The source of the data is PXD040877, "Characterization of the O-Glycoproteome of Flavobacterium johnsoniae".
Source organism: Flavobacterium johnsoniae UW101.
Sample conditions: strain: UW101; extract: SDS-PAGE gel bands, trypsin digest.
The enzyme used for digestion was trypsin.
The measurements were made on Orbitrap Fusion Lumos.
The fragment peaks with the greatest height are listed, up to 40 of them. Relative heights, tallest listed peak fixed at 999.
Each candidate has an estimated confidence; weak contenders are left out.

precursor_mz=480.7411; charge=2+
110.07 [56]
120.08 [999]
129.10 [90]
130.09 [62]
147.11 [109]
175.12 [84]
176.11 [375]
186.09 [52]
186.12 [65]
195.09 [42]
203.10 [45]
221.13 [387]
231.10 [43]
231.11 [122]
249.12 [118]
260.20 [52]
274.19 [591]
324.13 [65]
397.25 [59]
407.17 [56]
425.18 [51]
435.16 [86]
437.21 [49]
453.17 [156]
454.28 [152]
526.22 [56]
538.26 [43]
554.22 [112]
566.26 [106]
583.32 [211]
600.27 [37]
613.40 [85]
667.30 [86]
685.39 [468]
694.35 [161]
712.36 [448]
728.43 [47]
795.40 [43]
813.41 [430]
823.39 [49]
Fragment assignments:
120.08,immonium F
712.36,y6
813.41,y7
221.13,a2
583.32,y5
694.35,y6-H2O
453.17,internal EEGH
454.28,y4
231.11,b2-H2O
249.12,b2
147.11,y1
129.10,y1-H2O
324.13,internal EGH
130.09,y1-NH3
397.25,y3
110.07,immonium H
260.20,y2
437.21,internal EGHI
203.10,internal TE-CO
231.10,internal TE
795.40,y7-H2O
195.09,internal GH
Putative peptide: FTEEGHIK
Certainty: almost certain
Mods: none | Precursor mass error: -3.7 ppm | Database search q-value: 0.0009 | Protein: histidine kinase (Fjoh_0637, A5FM98) | Observed mass: 959.468 Da